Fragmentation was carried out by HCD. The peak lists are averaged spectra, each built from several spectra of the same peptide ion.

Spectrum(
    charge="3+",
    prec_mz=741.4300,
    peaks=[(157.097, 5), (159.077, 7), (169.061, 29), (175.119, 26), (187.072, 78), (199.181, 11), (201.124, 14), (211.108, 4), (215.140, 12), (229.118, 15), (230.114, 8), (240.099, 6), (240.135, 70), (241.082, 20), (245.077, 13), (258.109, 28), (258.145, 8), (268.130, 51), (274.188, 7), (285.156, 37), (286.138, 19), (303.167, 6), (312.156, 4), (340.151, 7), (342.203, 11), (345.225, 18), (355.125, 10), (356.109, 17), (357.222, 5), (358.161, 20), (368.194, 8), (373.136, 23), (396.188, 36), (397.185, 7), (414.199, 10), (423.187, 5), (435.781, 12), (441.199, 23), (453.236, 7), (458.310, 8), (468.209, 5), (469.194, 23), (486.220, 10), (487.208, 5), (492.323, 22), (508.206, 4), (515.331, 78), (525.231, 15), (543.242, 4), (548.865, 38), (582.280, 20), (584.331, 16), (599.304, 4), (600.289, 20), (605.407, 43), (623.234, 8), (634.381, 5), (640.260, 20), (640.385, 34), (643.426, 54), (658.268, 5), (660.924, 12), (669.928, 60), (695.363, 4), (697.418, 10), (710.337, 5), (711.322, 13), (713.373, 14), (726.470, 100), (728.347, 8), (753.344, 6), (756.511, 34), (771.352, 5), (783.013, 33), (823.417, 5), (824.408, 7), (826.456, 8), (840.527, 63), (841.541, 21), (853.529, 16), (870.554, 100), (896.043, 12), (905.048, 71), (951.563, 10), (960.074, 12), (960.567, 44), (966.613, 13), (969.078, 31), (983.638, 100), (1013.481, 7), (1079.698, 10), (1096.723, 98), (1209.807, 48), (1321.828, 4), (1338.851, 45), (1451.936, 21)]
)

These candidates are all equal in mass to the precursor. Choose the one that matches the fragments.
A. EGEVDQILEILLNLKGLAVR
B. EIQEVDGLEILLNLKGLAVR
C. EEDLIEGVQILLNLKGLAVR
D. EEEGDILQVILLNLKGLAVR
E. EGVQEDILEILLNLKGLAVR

Candidate E, EGVQEDILEILLNLKGLAVR. How many b and y ions match? 24 for A, 22 for B, 18 for C, 16 for D and 30 for E.

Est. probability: 99%
Annotation: 157.10 -> internal GV, 159.08 -> a2, 169.06 -> b2-H2O, 175.12 -> y1, 187.07 -> b2, 201.12 -> internal DI-CO, 229.12 -> internal DI, 230.11 -> internal QE-CO, 240.10 -> internal QE-H2O, 245.08 -> internal ED, 258.11 -> internal QE, 258.15 -> a3, 268.13 -> b3-H2O, 274.19 -> y2, 285.16 -> internal GVQ, 286.14 -> b3, 340.15 -> internal EDI-H2O, 342.20 -> internal DIL, 345.23 -> y3, 355.13 -> internal QED-H2O, 358.16 -> internal EDI, 373.14 -> internal QED, 396.19 -> b4-H2O, 397.19 -> b4-H2O M+1, 414.20 -> b4, 435.78 -> y8++, 458.31 -> y4, 486.22 -> internal QEDI, 492.32 -> y9++, 515.33 -> y5, 525.23 -> b5-H2O, 543.24 -> b5, 548.87 -> y10++, 605.41 -> y11++, 640.26 -> b6-H2O, 643.43 -> y6, 658.27 -> b6, 660.92 -> y12-H2O++, 669.93 -> y12++, 726.47 -> y13++, 753.34 -> b7-H2O, 756.51 -> y7, 771.35 -> b7, 783.01 -> y14++, 840.53 -> y15++, 853.53 -> y8-NH3, 870.55 -> y8, 896.04 -> y16-H2O++, 905.05 -> y16++, 960.07 -> y17-H2O++, 960.57 -> y17-NH3++, 966.61 -> y9-NH3, 969.08 -> y17++, 983.64 -> y9, 1013.48 -> b9, 1079.70 -> y10-NH3, 1096.72 -> y10, 1209.81 -> y11, 1321.83 -> y12-NH3, 1338.85 -> y12, 1451.94 -> y13